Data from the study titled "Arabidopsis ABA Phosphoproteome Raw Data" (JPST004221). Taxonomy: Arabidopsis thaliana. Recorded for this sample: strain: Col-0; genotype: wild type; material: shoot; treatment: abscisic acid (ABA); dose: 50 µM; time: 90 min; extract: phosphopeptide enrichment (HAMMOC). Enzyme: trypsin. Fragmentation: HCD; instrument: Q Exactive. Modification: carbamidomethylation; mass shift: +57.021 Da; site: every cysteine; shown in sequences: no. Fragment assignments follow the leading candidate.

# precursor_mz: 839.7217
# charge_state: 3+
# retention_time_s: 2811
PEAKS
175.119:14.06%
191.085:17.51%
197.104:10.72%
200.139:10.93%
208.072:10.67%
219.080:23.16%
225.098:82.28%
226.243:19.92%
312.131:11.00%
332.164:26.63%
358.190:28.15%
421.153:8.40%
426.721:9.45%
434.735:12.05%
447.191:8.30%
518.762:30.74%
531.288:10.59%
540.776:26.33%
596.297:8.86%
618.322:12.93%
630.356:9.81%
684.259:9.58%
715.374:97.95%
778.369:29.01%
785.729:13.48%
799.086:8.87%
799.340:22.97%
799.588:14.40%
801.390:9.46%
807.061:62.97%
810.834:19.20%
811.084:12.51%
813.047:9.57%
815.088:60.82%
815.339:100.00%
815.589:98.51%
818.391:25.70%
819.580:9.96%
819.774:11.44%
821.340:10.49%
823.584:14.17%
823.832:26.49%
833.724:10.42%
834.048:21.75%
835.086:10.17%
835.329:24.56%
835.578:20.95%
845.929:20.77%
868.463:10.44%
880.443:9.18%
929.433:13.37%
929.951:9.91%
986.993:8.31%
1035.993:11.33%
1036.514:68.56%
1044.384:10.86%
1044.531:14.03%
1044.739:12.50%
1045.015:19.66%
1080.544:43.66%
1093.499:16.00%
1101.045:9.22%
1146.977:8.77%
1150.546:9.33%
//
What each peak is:
- 175.12: y1
- 531.29: y4
- 630.36: y5
- 868.46: y7
- 434.74: y7++
- 1080.54: y9
- 540.78: y9++
- 845.93: y14++
- 929.43: y15++
- 1035.99: y17++
- 1093.50: y18++
- 219.08: b2
- 332.16: b3
- 447.19: b4
- 596.30: y10-NH3++
- 880.44: y15-H3PO4++
- 986.99: y17-H3PO4++
- 1101.05: y19-H3PO4++
- 191.09: a2
- 807.06: prec-H3PO4+++
- 818.39: prec-CH4SO+++
- 834.05: prec-NH3+++
Candidate: M[Oxidation]AIDNVS[Phospho]PEKQQPDTHVVQER
Assignment confidence: 0.99
Monoisotopic mass: 2516.1367 Da
Backbone bonds with an ion: 10 of 20
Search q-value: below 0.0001